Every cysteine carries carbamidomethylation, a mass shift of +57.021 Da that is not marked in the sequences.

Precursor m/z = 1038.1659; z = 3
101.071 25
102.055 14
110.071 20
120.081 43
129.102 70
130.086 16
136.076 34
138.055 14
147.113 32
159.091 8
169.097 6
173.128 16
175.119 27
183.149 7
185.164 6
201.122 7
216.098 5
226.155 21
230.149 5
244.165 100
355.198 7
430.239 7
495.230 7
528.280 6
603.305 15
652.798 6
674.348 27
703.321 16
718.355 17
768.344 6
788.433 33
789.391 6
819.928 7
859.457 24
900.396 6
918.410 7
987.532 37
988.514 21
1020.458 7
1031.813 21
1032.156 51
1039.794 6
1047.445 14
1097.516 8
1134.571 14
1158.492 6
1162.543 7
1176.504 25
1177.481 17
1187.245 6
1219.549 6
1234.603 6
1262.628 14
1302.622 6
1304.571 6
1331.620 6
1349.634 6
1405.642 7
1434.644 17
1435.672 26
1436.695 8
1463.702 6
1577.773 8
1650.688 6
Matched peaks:
y_1 +K	147.11
y_2 +P	244.17
y_6	603.31
y_7 +A	674.35
y_9 +ED	918.41
y_10 +E	1047.45
y_11 +E	1176.50
y_12 +K	1304.57
y_12(2+)	652.80
y_13 +T	1405.64
y_13(2+)	703.32
y_21(2+)	1162.54
b_4	528.28
b_6 +FL	788.43
b_7 +A	859.46
b_7(2+)	430.24
b_8 +Q	987.53
b_9 +F	1134.57
b_10 +Q	1262.63
b_13 +SLD	1577.77
b_13(2+)	789.39
b_18(2+)	1097.52
b_20(2+) +ED	1219.55
b_25(2+)	1434.64
y_1-18	129.10
y_1-17	130.09
y_2-18	226.16
y_3-17	355.20
y_9-18	900.40
y_11-18	1158.49
p-18(3+)	1031.81
p-17(3+)	1032.16
int SL-28	173.13
int SL	201.12
int QS	216.10
int TK	230.15
Imm-Q	101.07
Imm-E	102.06
Imm-F	120.08
Putative peptide: RIEEFLAQFQSLDETKEEEDASGSQPK as its M+1 isotope
Estimated confidence: 0.90
Close rivals: none
Elemental formula: C133H207N35O51 | Calculated mass: 3110.4680 Da | Matched intensity: 73% | Source protein: Origin recognition complex subunit 3 (ORC3, Q9UBD5) | Location: 493-519 | Organism: Homo sapiens | Order not fixed by the main ion series: R1-E4, F5-L6, S11-D13, E19-D20, S22-Q25

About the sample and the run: Source organism: Homo sapiens. Recorded for this sample: strain: primary erythroid progenitor (CFU-E) cells; material: whole cell lysate; clinical group: healthy donor; treatment: unstimulated, growth factor deprived; method: label-free LC-MS/MS, Q Exactive. The protease used was trypsin. Precursor fragmentation: HCD.